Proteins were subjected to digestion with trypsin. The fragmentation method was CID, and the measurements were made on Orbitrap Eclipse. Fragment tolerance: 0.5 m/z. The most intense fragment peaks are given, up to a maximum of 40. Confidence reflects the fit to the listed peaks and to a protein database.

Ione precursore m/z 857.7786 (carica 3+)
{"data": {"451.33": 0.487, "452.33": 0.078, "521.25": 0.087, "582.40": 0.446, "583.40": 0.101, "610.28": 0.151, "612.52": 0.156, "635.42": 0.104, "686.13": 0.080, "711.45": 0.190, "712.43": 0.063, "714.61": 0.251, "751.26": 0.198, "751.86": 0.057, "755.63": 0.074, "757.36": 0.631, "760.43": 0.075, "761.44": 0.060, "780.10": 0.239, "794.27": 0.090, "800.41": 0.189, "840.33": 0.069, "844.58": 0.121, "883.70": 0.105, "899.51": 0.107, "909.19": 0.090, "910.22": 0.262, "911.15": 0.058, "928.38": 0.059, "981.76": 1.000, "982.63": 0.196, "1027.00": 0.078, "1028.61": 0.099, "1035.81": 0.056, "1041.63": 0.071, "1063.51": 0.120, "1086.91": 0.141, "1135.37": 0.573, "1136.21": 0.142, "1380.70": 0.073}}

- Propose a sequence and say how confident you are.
  (ac)-MEPPLPVGAQPLATVEGMEMK(tmtpro)
Certainty: 0.99
Alternatives: none close

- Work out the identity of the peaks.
  y_1 (451.33); y_1 13C (452.33); y_2 (582.40); y_2 13C (583.40); b_5 (610.28); y_3 (711.45); y_3 13C (712.43); y_11^2+ (755.63); y_14^2+ (883.70); y_5 (899.51); y_16^2+ (981.76); y_6 (1028.61); y_18^2+ (1086.91); y_19^2+ (1135.37)

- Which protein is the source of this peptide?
  Inositol polyphosphate 5-phosphatase OCRL (OCRL, Q01968), residues 1 to 21.

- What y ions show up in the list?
  y1, y2, y3, y5, y6, y11, y14, y16, y18 and y19.

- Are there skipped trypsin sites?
  Missed cleavages: none.